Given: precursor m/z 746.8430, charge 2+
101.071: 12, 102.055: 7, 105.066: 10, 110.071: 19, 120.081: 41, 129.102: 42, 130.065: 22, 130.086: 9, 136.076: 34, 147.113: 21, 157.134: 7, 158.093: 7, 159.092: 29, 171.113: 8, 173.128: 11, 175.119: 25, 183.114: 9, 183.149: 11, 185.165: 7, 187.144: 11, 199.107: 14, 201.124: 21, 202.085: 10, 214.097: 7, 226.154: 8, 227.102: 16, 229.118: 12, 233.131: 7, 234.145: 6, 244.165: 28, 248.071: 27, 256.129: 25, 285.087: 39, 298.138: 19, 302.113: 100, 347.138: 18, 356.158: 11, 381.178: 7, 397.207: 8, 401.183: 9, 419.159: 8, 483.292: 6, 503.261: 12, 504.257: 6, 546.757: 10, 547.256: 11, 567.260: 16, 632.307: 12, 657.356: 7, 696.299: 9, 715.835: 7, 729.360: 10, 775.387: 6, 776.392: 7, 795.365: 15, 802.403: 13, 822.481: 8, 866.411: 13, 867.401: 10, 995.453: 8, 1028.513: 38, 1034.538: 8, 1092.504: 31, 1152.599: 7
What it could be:
1) WDVPEAVEWM(+15.99)SK (confidence 99%)
PTMs: oxidation on M10
Chemical formula: C68H97N15O21S
Precursor error: +0.7 ppm
Bond coverage: 10 of 11
Organism: Homo sapiens
Precursor neutral mass: 1491.671 Da
Order not shown by the fragments: W1-D2
Identified fragments:
m/z 102.055: imm E
m/z 129.102: y1-H2O
m/z 130.086: y1-NH3
m/z 147.113: y1
m/z 159.092: imm W
m/z 234.145: y2
m/z 298.138: int PEA
m/z 302.113: b2
m/z 381.178: y3
m/z 397.207: int VPEA
m/z 401.183: b3
m/z 503.261: y4-CH4SO
m/z 546.757: y9²⁺
m/z 547.256: y9²⁺ M+1
m/z 567.260: y4
m/z 632.307: y5-CH4SO
m/z 696.299: y5
m/z 795.365: y6
m/z 866.411: y7
m/z 995.453: y8
m/z 1028.513: y9-CH4SO
m/z 1092.504: y9

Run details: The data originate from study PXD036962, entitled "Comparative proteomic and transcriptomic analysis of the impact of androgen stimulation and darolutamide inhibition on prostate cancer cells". Species sampled: Homo sapiens. Recorded for this sample: strain: VCaP; material: prostate cancer cell line. The peptides result from digestion with trypsin. Spectra were recorded on Q Exactive Plus using HCD fragmentation.